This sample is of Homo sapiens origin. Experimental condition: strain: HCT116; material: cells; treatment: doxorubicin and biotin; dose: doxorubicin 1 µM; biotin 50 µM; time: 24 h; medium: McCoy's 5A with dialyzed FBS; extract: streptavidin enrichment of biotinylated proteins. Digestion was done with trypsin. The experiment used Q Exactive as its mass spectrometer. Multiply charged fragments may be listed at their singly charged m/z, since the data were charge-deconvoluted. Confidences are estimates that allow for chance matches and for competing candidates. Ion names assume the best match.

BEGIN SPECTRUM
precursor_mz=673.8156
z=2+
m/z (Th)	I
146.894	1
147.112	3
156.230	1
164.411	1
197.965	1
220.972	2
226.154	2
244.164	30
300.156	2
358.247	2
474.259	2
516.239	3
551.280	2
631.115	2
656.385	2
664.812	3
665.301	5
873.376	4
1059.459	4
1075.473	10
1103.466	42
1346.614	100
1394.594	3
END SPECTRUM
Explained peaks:
147.11	y1
226.15	y2-H2O
244.16	y2
474.26	y4
516.24	b4
664.81	prec-H2O(2+)
665.30	prec-NH3(2+)
873.38	b7
1075.47	a9
1103.47	b9
1346.61	prec
Ranking:
* RTEEPMETEPK, probability 0.85
Elemental formula: C55H91N15O22S
Mass error: -1.3 ppm
Intensity explained: 89%
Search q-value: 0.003
Protein's organism: Homo sapiens
Neutral mass: 1345.617 Da
Cleavage: one end was not made by the enzyme